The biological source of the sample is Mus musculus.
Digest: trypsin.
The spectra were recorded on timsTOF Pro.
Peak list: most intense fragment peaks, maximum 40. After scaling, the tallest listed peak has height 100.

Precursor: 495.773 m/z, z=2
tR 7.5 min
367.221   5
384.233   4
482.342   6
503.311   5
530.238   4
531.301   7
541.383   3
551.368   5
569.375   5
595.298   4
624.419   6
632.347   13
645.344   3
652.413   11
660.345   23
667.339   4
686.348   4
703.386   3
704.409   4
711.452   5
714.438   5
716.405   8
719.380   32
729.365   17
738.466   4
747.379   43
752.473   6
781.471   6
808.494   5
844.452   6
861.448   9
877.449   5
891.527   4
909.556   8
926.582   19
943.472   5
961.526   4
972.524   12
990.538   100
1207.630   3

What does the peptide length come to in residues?
It contains 8 residues.

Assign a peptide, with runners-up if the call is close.
IRNFESPK (confidence 98%)

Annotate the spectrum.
{"877.449": "y7", "384.233": "b3", "531.301": "b4", "660.345": "b5", "747.379": "b6", "729.365": "b6-H2O", "632.347": "a5", "719.380": "a6", "990.538": "prec"}

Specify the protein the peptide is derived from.
Glucose 1,6-bisphosphate synthase (Pgm2l1, Q8CAA7), residues 506 to 513.

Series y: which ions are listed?
y7.